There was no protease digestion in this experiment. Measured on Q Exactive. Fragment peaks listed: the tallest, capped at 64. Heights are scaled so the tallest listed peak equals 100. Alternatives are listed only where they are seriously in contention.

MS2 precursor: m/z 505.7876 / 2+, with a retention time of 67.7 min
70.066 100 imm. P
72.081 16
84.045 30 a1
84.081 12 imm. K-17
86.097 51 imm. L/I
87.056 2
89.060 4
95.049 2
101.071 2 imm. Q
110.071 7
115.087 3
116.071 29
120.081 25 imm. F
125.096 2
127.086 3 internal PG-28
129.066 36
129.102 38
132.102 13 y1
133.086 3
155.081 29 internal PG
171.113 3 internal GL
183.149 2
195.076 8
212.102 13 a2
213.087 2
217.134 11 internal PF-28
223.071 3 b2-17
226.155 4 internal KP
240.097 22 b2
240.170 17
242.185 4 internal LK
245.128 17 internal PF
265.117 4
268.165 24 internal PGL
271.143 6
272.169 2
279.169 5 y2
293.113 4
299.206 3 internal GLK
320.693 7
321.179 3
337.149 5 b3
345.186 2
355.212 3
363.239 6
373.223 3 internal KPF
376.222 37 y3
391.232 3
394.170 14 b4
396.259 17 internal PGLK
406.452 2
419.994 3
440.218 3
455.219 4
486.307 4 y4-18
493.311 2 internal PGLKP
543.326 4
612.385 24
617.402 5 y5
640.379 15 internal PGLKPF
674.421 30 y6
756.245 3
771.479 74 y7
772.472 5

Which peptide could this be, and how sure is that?
(-17.03)-QQPGLKPFL
Match confidence: secure, 99%

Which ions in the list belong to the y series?
y1, y2, y3, y5, y6 and y7.

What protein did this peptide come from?
Ameloblastin (AMBN, Q9NP70), residues 119 to 127.

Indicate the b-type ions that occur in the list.
b2, b3 and b4.